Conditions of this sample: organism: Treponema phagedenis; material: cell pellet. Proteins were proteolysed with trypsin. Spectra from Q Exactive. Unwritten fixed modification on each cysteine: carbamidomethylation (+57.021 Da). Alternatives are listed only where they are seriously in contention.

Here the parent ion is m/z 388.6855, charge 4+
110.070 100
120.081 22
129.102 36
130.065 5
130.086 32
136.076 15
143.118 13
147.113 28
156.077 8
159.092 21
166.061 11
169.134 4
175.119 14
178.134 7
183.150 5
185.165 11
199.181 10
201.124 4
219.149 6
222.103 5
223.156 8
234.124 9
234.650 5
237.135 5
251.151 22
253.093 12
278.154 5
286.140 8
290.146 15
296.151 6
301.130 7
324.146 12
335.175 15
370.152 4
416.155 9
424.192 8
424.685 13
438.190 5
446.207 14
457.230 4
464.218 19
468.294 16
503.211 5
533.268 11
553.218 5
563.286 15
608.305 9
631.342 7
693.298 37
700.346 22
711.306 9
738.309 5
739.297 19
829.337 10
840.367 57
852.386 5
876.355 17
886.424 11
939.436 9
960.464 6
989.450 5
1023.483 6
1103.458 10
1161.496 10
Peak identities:
m/z 147.113: y1 +K
m/z 278.154: y2 +M
m/z 335.175: y3 +G
m/z 464.218: y4 +E
m/z 563.286: y5 +V
m/z 700.346: y6 +H
m/z 886.424: y7 +W
m/z 1023.483: y8 +H
m/z 251.151: b2 +LH
m/z 852.386: b6
m/z 129.102: y1-H2O
m/z 130.086: y1-NH3
m/z 446.207: y4-H2O
m/z 711.306: y11-NH3++
m/z 223.156: a2
m/z 237.135: internal HV
m/z 253.093: internal HN[Deamidated]
m/z 286.140: internal VEG
m/z 296.151: internal HW-CO
m/z 301.130: internal YH
m/z 324.146: internal HW
m/z 416.155: internal HN[Deamidated]Y
m/z 553.218: internal HN[Deamidated]YH
m/z 110.070: imm(H)
m/z 136.076: imm(Y)
m/z 159.092: imm(W)
Peptide call: LHN[Deamidated]YHWHVEGMK
Probability: 95%
Chemical formula: C71H98N20O18S | Monoisotopic mass: 1550.7089 Da | Precursor error: +2.6 ppm | Share of listed intensity explained: 51%